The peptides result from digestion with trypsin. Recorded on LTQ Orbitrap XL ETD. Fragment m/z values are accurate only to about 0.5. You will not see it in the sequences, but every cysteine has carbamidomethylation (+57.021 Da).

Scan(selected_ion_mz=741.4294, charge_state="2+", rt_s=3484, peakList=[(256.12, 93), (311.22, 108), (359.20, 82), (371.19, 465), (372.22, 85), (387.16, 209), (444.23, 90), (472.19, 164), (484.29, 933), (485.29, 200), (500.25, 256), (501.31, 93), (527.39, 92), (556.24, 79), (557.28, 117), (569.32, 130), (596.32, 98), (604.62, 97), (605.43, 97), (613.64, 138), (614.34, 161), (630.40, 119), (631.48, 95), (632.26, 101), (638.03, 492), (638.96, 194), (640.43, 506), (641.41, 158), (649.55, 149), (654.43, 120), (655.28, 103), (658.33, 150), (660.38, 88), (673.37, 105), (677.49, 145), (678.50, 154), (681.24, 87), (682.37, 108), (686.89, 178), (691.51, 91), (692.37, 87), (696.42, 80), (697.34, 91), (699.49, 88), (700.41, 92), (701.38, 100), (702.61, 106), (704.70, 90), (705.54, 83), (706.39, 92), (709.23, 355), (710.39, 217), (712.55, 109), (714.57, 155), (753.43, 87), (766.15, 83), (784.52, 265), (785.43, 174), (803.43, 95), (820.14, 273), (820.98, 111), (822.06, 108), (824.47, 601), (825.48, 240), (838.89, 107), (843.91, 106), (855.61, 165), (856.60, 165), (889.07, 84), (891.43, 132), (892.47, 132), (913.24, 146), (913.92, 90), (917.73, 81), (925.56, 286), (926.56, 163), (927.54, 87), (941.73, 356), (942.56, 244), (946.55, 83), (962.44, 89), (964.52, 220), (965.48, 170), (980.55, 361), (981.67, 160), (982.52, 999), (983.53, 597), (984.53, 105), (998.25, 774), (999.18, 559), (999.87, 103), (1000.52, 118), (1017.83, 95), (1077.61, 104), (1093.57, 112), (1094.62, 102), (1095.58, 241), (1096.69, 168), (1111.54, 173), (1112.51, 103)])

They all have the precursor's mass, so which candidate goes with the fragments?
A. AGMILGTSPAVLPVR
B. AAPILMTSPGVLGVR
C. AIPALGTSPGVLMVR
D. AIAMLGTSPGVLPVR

Selected: D, AIAMLGTSPGVLPVR.

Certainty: 98%
Ions assigned: 256.12: b(3) | 359.20: a(4) | 371.19: y(3) | 372.22: y(3) iso1 | 387.16: b(4) | 484.29: y(4) | 485.29: y(4) iso1 | 500.25: b(5) | 501.31: b(5) iso1 | 556.24: b(12)++ | 557.28: b(6) | 640.43: y(6) | 641.41: y(6) iso1 | 658.33: b(7) | 824.47: y(8) | 825.48: y(8) iso1 | 925.56: y(9) | 926.56: y(9) iso1 | 964.52: y(10)-H2O | 980.55: b(11)-H2O | 981.67: b(11)-H2O iso1 | 982.52: y(10) | 983.53: y(10) iso1 | 1077.61: y(11)-H2O | 1093.57: b(12)-H2O | 1095.58: y(11) | 1096.69: y(11) iso1 | 1111.54: b(12) | 1112.51: b(12) iso1